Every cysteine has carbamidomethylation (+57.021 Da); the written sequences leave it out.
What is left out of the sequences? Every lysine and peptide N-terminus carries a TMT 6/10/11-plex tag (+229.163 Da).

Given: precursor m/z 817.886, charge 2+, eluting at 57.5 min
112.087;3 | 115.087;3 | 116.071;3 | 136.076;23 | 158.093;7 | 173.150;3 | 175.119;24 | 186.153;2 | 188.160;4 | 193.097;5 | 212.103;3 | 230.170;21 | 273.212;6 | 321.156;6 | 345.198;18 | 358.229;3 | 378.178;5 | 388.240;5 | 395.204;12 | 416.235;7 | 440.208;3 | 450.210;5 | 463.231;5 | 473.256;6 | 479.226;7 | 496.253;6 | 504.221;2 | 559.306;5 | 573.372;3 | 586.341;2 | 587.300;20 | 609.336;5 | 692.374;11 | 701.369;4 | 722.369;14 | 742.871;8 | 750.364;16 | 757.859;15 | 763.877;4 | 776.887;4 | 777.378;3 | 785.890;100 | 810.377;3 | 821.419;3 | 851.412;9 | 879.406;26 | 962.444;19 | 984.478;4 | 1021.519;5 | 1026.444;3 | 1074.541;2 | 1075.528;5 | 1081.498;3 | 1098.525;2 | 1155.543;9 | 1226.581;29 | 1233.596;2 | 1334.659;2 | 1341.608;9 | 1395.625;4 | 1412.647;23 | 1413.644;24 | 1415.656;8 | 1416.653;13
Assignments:
175.119 → y1
395.204 → y3
496.253 → y4
609.336 → y5
345.198 → b1
416.235 → b2
473.256 → b3
587.300 → b4
750.364 → b5
879.406 → b6
1026.444 → b7
158.093 → y1-NH3
321.156 → y2-NH3
378.178 → y3-NH3
479.226 → y4-NH3
692.374 → y6-CH4SO
821.419 → y7-CH4SO
984.478 → y8-CH4SO
1098.525 → y9-CH4SO
1155.543 → y10-CH4SO
1226.581 → y11-CH4SO
962.444 → b7-CH4SO
1075.528 → b8-CH4SO
1233.596 → b10-CH4SO
388.240 → a2
559.306 → a4
722.369 → a5
851.412 → a6
785.890 → prec-CH4SO 2+
112.087 → imm R-NH3
136.076 → imm Y
230.170 → whole tag
Hits: {"DAGNYEM(ox)ITGYR": "almost certain"}
PTMs: oxidation on M7
Elemental formula: C67[13C]4H108N17[15N]O24S
Explained intensity: 70%
Bonds covered: 10 of 11
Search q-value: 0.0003
Protein match: Glutamate dehydrogenase, mitochondrial (Gdh, P54385)
Position in protein: 116-127
Taxon: Drosophila melanogaster

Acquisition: Sample from Drosophila melanogaster. Experimental condition: extract: iPOND streptavidin pull-down of EdU-labelled nascent chromatin; multiplexed conditions: EdU pulse and thymidine chase replicates. Digestion of the proteins employed trypsin. Fragmentation used: HCD.